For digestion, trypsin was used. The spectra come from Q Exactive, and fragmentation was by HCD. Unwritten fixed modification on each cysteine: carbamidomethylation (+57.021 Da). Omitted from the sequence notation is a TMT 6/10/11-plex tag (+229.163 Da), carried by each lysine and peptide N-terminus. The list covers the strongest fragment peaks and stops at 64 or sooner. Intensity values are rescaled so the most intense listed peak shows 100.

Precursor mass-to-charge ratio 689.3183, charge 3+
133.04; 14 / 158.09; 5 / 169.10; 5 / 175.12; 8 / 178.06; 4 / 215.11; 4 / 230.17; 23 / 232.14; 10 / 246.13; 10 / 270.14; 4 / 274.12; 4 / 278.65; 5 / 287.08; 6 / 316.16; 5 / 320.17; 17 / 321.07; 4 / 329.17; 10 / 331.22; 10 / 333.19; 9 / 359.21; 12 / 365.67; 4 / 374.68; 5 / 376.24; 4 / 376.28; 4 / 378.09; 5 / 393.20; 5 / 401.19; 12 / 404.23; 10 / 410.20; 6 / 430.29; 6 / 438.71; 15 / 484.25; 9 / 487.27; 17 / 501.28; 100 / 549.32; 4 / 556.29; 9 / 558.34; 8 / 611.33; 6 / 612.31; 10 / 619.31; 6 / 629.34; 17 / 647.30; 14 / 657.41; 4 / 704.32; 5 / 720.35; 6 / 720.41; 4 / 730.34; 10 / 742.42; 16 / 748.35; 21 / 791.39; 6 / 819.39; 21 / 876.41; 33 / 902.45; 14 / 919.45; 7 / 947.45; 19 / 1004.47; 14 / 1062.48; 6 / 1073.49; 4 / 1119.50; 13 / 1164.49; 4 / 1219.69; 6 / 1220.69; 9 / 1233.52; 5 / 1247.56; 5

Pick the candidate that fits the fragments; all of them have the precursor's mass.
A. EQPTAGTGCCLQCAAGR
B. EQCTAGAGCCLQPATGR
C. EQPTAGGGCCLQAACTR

B, EQCTAGAGCCLQPATGR. Matched b and y ions by option: 4 for A, 20 for B and 3 for C.

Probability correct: 99%
Fragment ions:
133.04 imm(C(cam))
158.09 y1-NH3
169.10 int(PA)
175.12 y1
215.11 y2-NH3
230.17 tag ion
232.14 y2
246.13 int(CL-CO)
270.14 int(PAT)
274.12 int(CL)
316.16 y3-NH3
321.07 int(CC)
331.22 a1
333.19 y3
359.21 b1
378.09 int(GCC)
404.23 y4
484.25 y5-NH3
487.27 b2
501.28 y5
611.33 y6-H2O
612.31 y6-NH3
619.31 a3
629.34 y6
647.30 b3
720.35 a4
730.34 b4-H2O
742.42 y7
748.35 b4
791.39 a5
819.39 b5
876.41 b6
902.45 y8
919.45 a7
947.45 b7
1004.47 b8
1062.48 y9
1119.50 y10
1164.49 b9
1247.56 y12